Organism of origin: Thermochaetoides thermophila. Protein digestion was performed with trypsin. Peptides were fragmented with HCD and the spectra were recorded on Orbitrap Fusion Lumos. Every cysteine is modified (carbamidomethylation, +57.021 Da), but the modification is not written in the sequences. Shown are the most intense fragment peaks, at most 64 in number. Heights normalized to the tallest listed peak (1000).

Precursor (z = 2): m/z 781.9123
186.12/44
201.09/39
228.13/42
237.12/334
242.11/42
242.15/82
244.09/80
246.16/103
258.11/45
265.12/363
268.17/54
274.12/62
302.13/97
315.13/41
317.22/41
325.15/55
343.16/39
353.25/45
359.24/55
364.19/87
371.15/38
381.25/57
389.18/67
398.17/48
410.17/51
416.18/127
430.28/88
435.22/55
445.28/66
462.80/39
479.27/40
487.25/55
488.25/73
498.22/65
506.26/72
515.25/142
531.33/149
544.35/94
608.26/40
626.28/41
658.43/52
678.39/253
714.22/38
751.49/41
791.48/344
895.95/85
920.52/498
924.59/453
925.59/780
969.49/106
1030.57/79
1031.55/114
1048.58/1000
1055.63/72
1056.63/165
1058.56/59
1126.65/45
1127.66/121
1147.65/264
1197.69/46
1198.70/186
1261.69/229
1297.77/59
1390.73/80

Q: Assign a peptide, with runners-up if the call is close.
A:
1) TAENVQELFTAIAR, very high

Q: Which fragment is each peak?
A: 201.09 = internal AE, 228.13 = internal VQ, 244.09 = internal EN, 246.16 = y2, 258.11 = internal QE, 302.13 = b3, 315.13 = internal AEN, 325.15 = internal ENV-H2O, 343.16 = internal ENV, 359.24 = y3, 398.17 = b4-H2O, 416.18 = b4, 430.28 = y4, 487.25 = a5, 498.22 = b5-NH3, 515.25 = b5, 531.33 = y5, 626.28 = b6-NH3, 678.39 = y6, 791.48 = y7, 920.52 = y8, 1030.57 = y9-H2O, 1031.55 = y9-NH3, 1048.58 = y9, 1147.65 = y10, 1261.69 = y11, 1390.73 = y12
Likely interfering peptide: TYVAAMPGLIVQGLK (2+, m/z 780.94): 265.12 = b2, 317.22 = y3, 364.19 = b3, 435.22 = b4, 445.28 = y4, 506.26 = b5, 544.35 = y5, 924.59 = y9, 1055.63 = y10